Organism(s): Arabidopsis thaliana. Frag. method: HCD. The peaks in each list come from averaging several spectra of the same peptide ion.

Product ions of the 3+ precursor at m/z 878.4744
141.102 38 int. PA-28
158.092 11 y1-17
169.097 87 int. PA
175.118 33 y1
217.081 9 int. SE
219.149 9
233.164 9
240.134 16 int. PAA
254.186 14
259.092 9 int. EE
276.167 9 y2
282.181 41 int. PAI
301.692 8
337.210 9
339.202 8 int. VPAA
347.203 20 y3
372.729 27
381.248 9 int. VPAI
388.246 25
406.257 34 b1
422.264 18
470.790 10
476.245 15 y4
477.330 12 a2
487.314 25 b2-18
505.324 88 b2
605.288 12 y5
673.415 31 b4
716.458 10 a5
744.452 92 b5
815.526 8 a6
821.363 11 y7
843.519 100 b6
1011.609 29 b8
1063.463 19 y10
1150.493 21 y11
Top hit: (+304.21)-TVPAAVPAIVFLSGGQSEEEATR (almost certain, 99%)
Mods: an iTRAQ 8-plex tag on the N-terminus | Elemental formula: C109[13C]7H189N30[15N]O38 | Monoisotopic mass: 2632.4015 Da